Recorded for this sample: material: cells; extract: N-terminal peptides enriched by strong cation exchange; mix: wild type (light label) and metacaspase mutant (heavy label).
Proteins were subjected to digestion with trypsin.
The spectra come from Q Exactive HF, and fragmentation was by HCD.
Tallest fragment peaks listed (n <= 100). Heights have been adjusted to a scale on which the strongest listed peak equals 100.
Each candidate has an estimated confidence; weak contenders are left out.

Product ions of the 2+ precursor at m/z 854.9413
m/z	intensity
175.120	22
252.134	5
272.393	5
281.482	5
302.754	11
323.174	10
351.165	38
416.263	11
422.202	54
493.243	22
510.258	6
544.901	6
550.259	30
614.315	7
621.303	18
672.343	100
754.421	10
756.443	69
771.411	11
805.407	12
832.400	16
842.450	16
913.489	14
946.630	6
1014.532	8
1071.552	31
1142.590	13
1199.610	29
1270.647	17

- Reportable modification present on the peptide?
  Modifications to report: none.

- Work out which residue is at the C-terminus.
  Arginine, R.

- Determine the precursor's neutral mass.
  First m/z − 1.00728, then × 2: 1707.868 Da.

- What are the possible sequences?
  {"QPAAAAGAGTAAVPGGGAASR": "99%"}

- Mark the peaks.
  {"175.12": "y1", "351.17": "b4-NH3", "422.20": "b5-NH3", "493.24": "b6-NH3", "550.26": "b7-NH3", "621.30": "b8-NH3", "672.34": "y8", "771.41": "y9", "842.45": "y10", "913.49": "y11", "1014.53": "y12", "1071.55": "y13", "1142.59": "y14", "1199.61": "y15", "1270.65": "y16"}

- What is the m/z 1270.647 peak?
  m/z 1270.647 is y16: the last 16 residues (AGAGTAAVPGGGAASR), charge 1+.

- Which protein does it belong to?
  C2 domain-containing protein (CHLRE_09g394695v5, A0A2K3DEH2), residues 888 to 908; it is shared, with other genes numbering 1.